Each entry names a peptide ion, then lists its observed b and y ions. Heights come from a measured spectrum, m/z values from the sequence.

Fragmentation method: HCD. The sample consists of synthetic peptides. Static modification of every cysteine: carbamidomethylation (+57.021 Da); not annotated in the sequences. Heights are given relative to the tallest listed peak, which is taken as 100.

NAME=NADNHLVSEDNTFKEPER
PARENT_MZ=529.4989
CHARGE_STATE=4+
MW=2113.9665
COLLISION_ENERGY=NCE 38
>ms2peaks
peak_mz:175.119, height:54, label:y1;
peak_mz:186.087, height:8, label:b2;
peak_mz:304.162, height:4, label:y2;
peak_mz:329.680, height:5, label:y5^2;
peak_mz:401.214, height:100, label:y3;
peak_mz:403.214, height:6, label:y6^2;
peak_mz:453.738, height:6, label:y7^2;
peak_mz:510.759, height:13, label:y8^2;
peak_mz:530.257, height:81, label:y4;
peak_mz:552.216, height:4, label:b5;
peak_mz:567.613, height:4, label:y14^3;
peak_mz:568.273, height:19, label:y9^2;
peak_mz:632.794, height:14, label:y10^2;
peak_mz:658.352, height:62, label:y5;
peak_mz:676.310, height:39, label:y11^2;
peak_mz:725.844, height:15, label:y12^2;
peak_mz:782.386, height:6, label:y13^2;
peak_mz:805.420, height:41, label:y6;
peak_mz:906.468, height:15, label:y7;
peak_mz:1020.511, height:6, label:y8;
peak_mz:1135.538, height:7, label:y9;
peak_mz:1264.580, height:3, label:y10
$$$$

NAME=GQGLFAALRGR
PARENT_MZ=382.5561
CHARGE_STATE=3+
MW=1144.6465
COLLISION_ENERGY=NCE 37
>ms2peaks
peak_mz:175.119, height:16, label:y1;
peak_mz:186.087, height:28, label:b2;
peak_mz:194.624, height:2, label:y3^2;
peak_mz:232.140, height:17, label:y2;
peak_mz:243.109, height:8, label:b3;
peak_mz:251.166, height:3, label:y4^2;
peak_mz:286.685, height:17, label:y5^2;
peak_mz:322.204, height:57, label:y6^2;
peak_mz:388.242, height:3, label:y3;
peak_mz:395.738, height:100, label:y7^2;
peak_mz:452.280, height:19, label:y8^2;
peak_mz:480.791, height:50, label:y9^2;
peak_mz:501.326, height:4, label:y4;
peak_mz:572.363, height:12, label:y5;
peak_mz:643.400, height:16, label:y6;
peak_mz:790.468, height:8, label:y7
$$$$

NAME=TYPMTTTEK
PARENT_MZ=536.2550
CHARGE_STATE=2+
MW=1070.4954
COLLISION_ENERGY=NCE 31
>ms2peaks
peak_mz:147.113, height:5, label:y1;
peak_mz:265.118, height:12, label:b2;
peak_mz:276.155, height:1, label:y2;
peak_mz:377.203, height:3, label:y3;
peak_mz:404.199, height:80, label:y7^2;
peak_mz:478.251, height:3, label:y4;
peak_mz:485.731, height:3, label:y8^2;
peak_mz:579.298, height:21, label:y5;
peak_mz:710.339, height:15, label:y6;
peak_mz:807.392, height:100, label:y7
$$$$

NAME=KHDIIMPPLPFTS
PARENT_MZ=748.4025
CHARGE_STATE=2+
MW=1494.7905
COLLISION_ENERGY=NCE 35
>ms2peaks
peak_mz:104.052, height:4, label:immonium M;
peak_mz:106.050, height:4, label:y1;
peak_mz:207.098, height:35, label:y2;
peak_mz:266.161, height:18, label:b2;
peak_mz:354.166, height:11, label:y3;
peak_mz:369.702, height:2, label:b6^2;
peak_mz:381.188, height:12, label:b3;
peak_mz:418.228, height:26, label:b7^2;
peak_mz:451.219, height:87, label:y4;
peak_mz:466.755, height:24, label:b8^2;
peak_mz:494.272, height:19, label:b4;
peak_mz:523.297, height:15, label:b9^2;
peak_mz:564.303, height:3, label:y5;
peak_mz:571.823, height:13, label:b10^2;
peak_mz:607.356, height:29, label:b5;
peak_mz:645.357, height:5, label:b11^2;
peak_mz:661.356, height:7, label:y6;
peak_mz:695.881, height:2, label:b12^2;
peak_mz:738.397, height:94, label:b6;
peak_mz:758.408, height:84, label:y7;
peak_mz:835.449, height:9, label:b7;
peak_mz:889.449, height:2, label:y8;
peak_mz:932.502, height:10, label:b8;
peak_mz:1045.586, height:100, label:b9;
peak_mz:1289.708, height:4, label:b11
$$$$

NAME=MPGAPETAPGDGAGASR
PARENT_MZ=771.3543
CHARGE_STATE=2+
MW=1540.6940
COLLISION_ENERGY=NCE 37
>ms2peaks
peak_mz:175.119, height:8, label:y1;
peak_mz:229.101, height:22, label:b2;
peak_mz:262.151, height:2, label:y2;
peak_mz:286.122, height:52, label:b3;
peak_mz:333.188, height:2, label:y3;
peak_mz:357.159, height:18, label:b4;
peak_mz:390.210, height:3, label:y4;
peak_mz:394.188, height:8, label:y9^2;
peak_mz:429.707, height:1, label:y10^2;
peak_mz:461.247, height:2, label:y5;
peak_mz:518.268, height:100, label:y6;
peak_mz:583.254, height:1, label:b6;
peak_mz:593.278, height:7, label:y13^2;
peak_mz:628.797, height:1, label:y14^2;
peak_mz:633.295, height:4, label:y7;
peak_mz:684.302, height:1, label:b7;
peak_mz:690.317, height:7, label:y8;
peak_mz:705.834, height:3, label:y16^2;
peak_mz:755.339, height:1, label:b8;
peak_mz:787.369, height:100, label:y9;
peak_mz:858.406, height:26, label:y10;
peak_mz:959.454, height:35, label:y11;
peak_mz:1088.497, height:13, label:y12;
peak_mz:1185.549, height:87, label:y13;
peak_mz:1256.587, height:4, label:y14;
peak_mz:1313.608, height:15, label:y15;
peak_mz:1410.661, height:3, label:y16
$$$$

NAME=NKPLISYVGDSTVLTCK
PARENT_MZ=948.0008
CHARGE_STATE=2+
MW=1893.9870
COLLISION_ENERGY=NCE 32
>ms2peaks
peak_mz:147.113, height:11, label:y1;
peak_mz:243.145, height:43, label:b2;
peak_mz:307.143, height:48, label:y2;
peak_mz:340.198, height:4, label:b3;
peak_mz:408.191, height:59, label:y3;
peak_mz:453.282, height:13, label:b4;
peak_mz:521.275, height:51, label:y4;
peak_mz:566.366, height:21, label:b5;
peak_mz:620.344, height:17, label:y5;
peak_mz:721.391, height:11, label:y6;
peak_mz:808.423, height:33, label:y7;
peak_mz:816.461, height:4, label:b7;
peak_mz:826.932, height:30, label:y15^2;
peak_mz:890.979, height:11, label:y16^2;
peak_mz:915.530, height:5, label:b8;
peak_mz:923.450, height:14, label:y8;
peak_mz:980.472, height:81, label:y9;
peak_mz:1079.540, height:51, label:y10;
peak_mz:1242.604, height:38, label:y11;
peak_mz:1329.635, height:100, label:y12;
peak_mz:1442.720, height:36, label:y13;
peak_mz:1555.804, height:12, label:y14;
peak_mz:1652.856, height:84, label:y15
$$$$

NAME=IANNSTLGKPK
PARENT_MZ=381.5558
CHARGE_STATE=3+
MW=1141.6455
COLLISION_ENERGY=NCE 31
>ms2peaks
peak_mz:147.113, height:20, label:y1;
peak_mz:185.128, height:20, label:b2;
peak_mz:244.166, height:100, label:y2;
peak_mz:271.687, height:6, label:y5^2;
peak_mz:299.171, height:6, label:b3;
peak_mz:372.261, height:7, label:y3;
peak_mz:413.214, height:9, label:b4;
peak_mz:422.748, height:9, label:y8^2;
peak_mz:429.282, height:65, label:y4;
peak_mz:479.769, height:15, label:y9^2;
peak_mz:500.246, height:4, label:b5;
peak_mz:515.288, height:26, label:y10^2;
peak_mz:542.366, height:55, label:y5;
peak_mz:643.414, height:30, label:y6;
peak_mz:730.446, height:20, label:y7;
peak_mz:844.489, height:13, label:y8
$$$$

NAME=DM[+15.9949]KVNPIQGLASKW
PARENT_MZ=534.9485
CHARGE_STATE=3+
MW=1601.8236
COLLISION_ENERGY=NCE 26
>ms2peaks
peak_mz:205.097, height:5, label:y1;
peak_mz:263.070, height:6, label:b2;
peak_mz:302.642, height:4, label:b5^2;
peak_mz:302.676, height:2, label:y5^2;
peak_mz:331.187, height:1, label:y6^2;
peak_mz:333.192, height:9, label:y2;
peak_mz:351.168, height:100, label:b6^2;
peak_mz:391.165, height:2, label:b3;
peak_mz:395.216, height:10, label:y7^2;
peak_mz:407.710, height:18, label:b7^2;
peak_mz:420.224, height:13, label:y3;
peak_mz:471.739, height:12, label:b8^2;
peak_mz:490.233, height:4, label:b4;
peak_mz:491.261, height:22, label:y4;
peak_mz:500.285, height:8, label:y9^2;
peak_mz:556.792, height:3, label:b10^2;
peak_mz:557.306, height:3, label:y10^2;
peak_mz:592.311, height:1, label:b11^2;
peak_mz:604.276, height:40, label:b5;
peak_mz:661.367, height:52, label:y6;
peak_mz:670.888, height:4, label:y12^2;
peak_mz:699.874, height:1, label:b13^2;
peak_mz:701.329, height:10, label:b6;
peak_mz:789.425, height:68, label:y7;
peak_mz:814.413, height:16, label:b7;
peak_mz:902.509, height:1, label:y8;
peak_mz:942.471, height:1, label:b8;
peak_mz:999.493, height:2, label:b9
$$$$